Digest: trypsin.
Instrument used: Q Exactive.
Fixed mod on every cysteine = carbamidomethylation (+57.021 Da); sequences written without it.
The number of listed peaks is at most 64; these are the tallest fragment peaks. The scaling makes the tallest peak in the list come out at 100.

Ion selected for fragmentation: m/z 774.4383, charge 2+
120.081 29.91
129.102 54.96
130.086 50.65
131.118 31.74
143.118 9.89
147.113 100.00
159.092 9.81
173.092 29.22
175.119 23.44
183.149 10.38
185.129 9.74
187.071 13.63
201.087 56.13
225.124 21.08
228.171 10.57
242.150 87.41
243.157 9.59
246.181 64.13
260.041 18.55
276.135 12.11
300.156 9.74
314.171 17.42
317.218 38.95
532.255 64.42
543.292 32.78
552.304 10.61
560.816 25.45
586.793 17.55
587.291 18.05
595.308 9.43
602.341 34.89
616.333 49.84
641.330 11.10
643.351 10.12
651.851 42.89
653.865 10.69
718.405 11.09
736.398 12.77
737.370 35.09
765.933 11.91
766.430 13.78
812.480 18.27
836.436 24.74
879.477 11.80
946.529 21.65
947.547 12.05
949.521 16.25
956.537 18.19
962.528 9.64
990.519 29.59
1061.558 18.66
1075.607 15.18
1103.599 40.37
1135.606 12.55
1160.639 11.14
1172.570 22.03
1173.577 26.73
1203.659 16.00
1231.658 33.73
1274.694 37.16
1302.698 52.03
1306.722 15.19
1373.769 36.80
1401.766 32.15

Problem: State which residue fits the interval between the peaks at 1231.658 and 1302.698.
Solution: Peak-to-peak difference 71.040; matches alanine (A), residue mass 71.037.

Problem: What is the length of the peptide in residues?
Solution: It has 14 residues.

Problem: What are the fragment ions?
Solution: y1 at 147.113, y2 at 246.181, y3 at 317.218, y7 at 736.398, y9 at 946.529, y12 at 1306.722, y12(2+) at 653.865, b2 at 242.150, b5 at 602.341, b7 at 812.480, b9 at 956.537, b10 at 1103.599, b10(2+) at 552.304, b11 at 1231.658, b11(2+) at 616.333, b12 at 1302.698, b12(2+) at 651.851, b13 at 1401.766, y1-H2O at 129.102, y1-NH3 at 130.086, y2-H2O at 228.171, b2-NH3 at 225.124, a10 at 1075.607, a11 at 1203.659, a12 at 1274.694, a13 at 1373.769, internal-QF at 276.135, Imm-F at 120.081

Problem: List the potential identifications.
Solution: LQFGRPIGSFQAVK, 99%

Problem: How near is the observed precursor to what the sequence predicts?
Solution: Taking 774.4383 as the calculated m/z, the error equals 0.0 ppm.

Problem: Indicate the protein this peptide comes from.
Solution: Acyl-CoA dehydrogenase (FRAAL0379, Q0RTP3), residues 310 to 323.

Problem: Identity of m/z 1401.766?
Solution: m/z 1401.766 represents b13, namely the first 13 residues (LQFGRPIGSFQAV), charge 1+.

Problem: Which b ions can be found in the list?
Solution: b2, b5, b7, b9, b10, b11, b12 and b13.